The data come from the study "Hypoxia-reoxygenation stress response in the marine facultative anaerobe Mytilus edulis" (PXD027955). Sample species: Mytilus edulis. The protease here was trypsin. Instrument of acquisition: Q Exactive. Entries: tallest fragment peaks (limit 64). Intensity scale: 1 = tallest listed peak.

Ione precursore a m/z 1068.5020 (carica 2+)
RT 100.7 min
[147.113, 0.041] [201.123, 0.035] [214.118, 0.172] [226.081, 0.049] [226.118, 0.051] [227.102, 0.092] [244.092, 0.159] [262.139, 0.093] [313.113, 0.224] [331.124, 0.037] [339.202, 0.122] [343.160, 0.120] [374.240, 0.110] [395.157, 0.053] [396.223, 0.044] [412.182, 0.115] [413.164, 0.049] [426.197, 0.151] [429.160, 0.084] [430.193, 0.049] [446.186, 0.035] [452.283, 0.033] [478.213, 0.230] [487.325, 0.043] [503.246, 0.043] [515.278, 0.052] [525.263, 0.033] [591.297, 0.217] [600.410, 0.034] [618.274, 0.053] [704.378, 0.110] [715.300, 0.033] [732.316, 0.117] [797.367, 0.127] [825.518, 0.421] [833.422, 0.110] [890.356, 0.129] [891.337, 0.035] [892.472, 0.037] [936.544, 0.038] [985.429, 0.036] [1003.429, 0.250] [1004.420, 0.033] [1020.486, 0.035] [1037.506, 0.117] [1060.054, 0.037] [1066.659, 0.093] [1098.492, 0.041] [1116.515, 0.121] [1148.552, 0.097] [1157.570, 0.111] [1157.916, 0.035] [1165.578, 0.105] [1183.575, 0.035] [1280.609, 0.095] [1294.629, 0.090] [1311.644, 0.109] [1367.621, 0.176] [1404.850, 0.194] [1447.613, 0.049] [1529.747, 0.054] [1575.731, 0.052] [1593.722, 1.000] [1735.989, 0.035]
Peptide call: VNESLPESDQGFEIISEDK, probability 99%
PTMs: none | Calculated mass: 2134.9906 Da | Precursor error: -0.6 ppm | Explained intensity: 56% | Bonds covered: 14 of 18 | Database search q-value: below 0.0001 | Protein match: SMP-LTD domain-containing protein (MEDL_28915, A0A8S3SA73) | Taxon: Mytilus edulis | Stretches of unproven order: V1-N2, P6-E7, G11-F12, S16-E17
Ions assigned: 1593.722 is y14 | 478.213 is y4 | 313.113 is int(NES-H2O) | 591.297 is y5 | 1367.621 is y12 | 214.118 is b2 | 244.092 is int(NE) | 797.367 is y14(2+) | 343.160 is b3 | 1037.506 is y9 | 412.182 is b4-H2O | 833.422 is y7 | 704.378 is y6 | 1165.578 is y10 | 1148.552 is y10-NH3 | 1280.609 is y11 | 262.139 is y2 | 227.102 is int(PE) | 429.160 is int(PESD) | 1575.731 is y14-H2O | 430.193 is b4 | 413.164 is b4-NH3 | 226.081 is int(NE-H2O) | 147.113 is y1 | 331.124 is int(NES) | 1020.486 is y9-NH3 | 201.123 is int(SL) | 525.263 is b5-H2O